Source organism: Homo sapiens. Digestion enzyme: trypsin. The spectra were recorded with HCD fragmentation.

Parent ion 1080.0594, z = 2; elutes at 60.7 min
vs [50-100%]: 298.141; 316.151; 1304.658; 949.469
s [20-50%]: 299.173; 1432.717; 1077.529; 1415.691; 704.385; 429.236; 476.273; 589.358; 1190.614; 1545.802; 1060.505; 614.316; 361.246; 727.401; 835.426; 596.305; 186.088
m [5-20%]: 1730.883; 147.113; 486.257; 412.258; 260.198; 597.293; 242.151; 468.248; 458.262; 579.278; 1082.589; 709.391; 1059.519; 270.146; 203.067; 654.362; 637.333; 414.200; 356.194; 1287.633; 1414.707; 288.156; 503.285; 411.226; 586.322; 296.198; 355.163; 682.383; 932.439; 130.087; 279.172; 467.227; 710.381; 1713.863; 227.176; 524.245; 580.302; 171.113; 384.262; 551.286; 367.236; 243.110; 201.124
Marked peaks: y1-NH3 at 130.087, y1 at 147.113, internal LG at 171.113, internal GQ at 186.088, internal SI at 201.124, b2 at 203.067, internal IL at 227.176, internal QI at 242.151, internal QN at 243.110, y2 at 260.198, a3 at 288.156, b3-H2O at 298.141, internal LGQ at 299.173, b3 at 316.151, internal IQN at 356.194, y3 at 361.246, b4-H2O at 411.226, internal ILGQ at 412.258, b4 at 429.236, y4-H2O at 458.262, b5-H2O at 468.248, y4 at 476.273, b5 at 486.257, a6 at 586.322, y5 at 589.358, b6-H2O at 596.305, b6-NH3 at 597.293, b6 at 614.316, y6 at 704.385, b7-H2O at 709.391, b7-NH3 at 710.381, b7 at 727.401, y7 at 835.426, y8-NH3 at 932.439, y8 at 949.469, y9-H2O at 1059.519, y9-NH3 at 1060.505, y9 at 1077.529, b10 at 1082.589, y10 at 1190.614, y11-NH3 at 1287.633, y11 at 1304.658, y12-H2O at 1414.707, y12-NH3 at 1415.691, y12 at 1432.717, y13 at 1545.802, y15-NH3 at 1713.863, y15 at 1730.883
Putative IDs:
1. DSILGQIQNLQNMDLDTIK (very high)
Mods: none | Chemical formula: C91H155N25O33S | Monoisotopic mass: 2158.0940 Da | Protein match: Complexin-4 (CPLX4, Q7Z7G2) | Protein positions: 121-139 | Measured neutral mass: 2158.104 Da | Residues whose order the peaks leave open: D1-S2